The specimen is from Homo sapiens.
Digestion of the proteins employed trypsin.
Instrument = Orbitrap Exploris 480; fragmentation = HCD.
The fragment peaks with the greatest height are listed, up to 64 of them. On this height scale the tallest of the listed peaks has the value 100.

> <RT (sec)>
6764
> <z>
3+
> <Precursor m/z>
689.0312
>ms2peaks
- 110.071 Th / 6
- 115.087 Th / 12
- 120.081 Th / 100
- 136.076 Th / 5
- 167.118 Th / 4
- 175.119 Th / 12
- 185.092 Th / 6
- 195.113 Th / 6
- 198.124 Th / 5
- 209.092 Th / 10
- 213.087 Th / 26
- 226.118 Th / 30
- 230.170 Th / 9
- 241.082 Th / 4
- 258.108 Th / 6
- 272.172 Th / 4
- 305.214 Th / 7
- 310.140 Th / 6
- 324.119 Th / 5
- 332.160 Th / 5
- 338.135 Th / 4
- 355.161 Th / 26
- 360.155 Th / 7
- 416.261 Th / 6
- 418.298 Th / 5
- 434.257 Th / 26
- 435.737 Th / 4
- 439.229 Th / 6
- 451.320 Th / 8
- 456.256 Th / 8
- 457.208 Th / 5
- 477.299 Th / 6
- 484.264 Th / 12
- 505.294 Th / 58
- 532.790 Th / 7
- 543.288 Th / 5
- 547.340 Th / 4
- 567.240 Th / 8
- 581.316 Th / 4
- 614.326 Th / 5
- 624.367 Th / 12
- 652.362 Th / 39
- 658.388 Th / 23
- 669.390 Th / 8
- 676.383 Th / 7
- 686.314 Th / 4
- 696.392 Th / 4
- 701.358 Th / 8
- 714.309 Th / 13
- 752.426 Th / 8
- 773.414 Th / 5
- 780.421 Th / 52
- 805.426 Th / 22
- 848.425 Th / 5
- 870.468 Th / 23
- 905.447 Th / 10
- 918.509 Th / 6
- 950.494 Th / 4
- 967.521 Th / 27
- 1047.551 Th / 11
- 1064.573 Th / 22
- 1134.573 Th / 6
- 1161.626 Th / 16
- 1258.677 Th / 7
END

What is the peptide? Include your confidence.
(tmtpro)-LEEELELGFSASPPSR
Confidence: confident, 99%

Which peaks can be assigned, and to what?
120.081 is Imm-F | 175.119 is y1+ | 305.214 is intact tag | 418.298 is b1+ | 439.229 is y4-NH3+ | 456.256 is y4+ | 543.288 is y5+ | 547.340 is b2+ | 614.326 is y6+ | 676.383 is b3+ | 701.358 is y7+ | 805.426 is b4+ | 848.425 is y8+ | 905.447 is y9+ | 918.509 is b5+ | 1047.551 is b6+
Probable second peptide in the scan: (tmtpro)-EAFQPQEPDFPPPPPDLEQLR, charge 4, m/z 688.60; its peaks: 416.261 is y3+ | 505.294 is b2+ | 652.362 is b3+ | 658.388 is y5+ | 773.414 is y6+ | 780.421 is b4+ | 870.468 is y7+ | 967.521 is y8+ | 1064.573 is y9+ | 1134.573 is b7+ | 1161.626 is y10+ | 1258.677 is y11+